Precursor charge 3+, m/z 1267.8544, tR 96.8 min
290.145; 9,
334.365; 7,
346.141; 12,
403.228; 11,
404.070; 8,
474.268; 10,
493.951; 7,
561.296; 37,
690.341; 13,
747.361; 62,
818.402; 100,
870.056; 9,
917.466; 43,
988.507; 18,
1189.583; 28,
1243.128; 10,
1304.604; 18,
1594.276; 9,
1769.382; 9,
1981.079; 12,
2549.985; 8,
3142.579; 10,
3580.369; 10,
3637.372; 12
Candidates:
  MVDLEEDEDWANADELEDDDFDSNAVAGESALDR with an M+1 precursor	probable
PTMs: none | Theoretical neutral mass: 3799.5439 Da | Share of listed intensity explained: 76% | Protein: Importin-5 (IPO5, O00410) | Location: 312-345 | Stretches of unproven order: M1-D3, L4-F21, S23-N24, D33-R34
Peak identities: y2 (290.15), b3 (346.14), y3 (403.23), y4 (474.27), y5 (561.30), y6 (690.34), y7 (747.36), y8 (818.40), y9 (917.47), y10 (988.51), y12 (1189.58), y13 (1304.60)

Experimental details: Species of origin: Homo sapiens. The study tests a serum- and albumin-free culture approach for adipose-derived stem cells (ASCs) and uses it to assess how hypoxia changes the ASC proteome. ASCs from three donors were preconditioned for 24 h at 20 % or 1 % oxygen. Conditioned medium was split into a secretome (>30 kDa) and a peptidome (3–30 kDa) fraction, cell lysates gave the proteome, and each was measured in four biological replicates by label-free LC-MS/MS. Recorded for this sample: strain: primary adipose-derived stem cells; medium: StemPro E8 serum- and albumin-free medium; time: 24 h preconditioning; method: nanoUPLC C18 reversed phase, Q Exactive Plus, positive mode, label-free. Peptides were fragmented with HCD.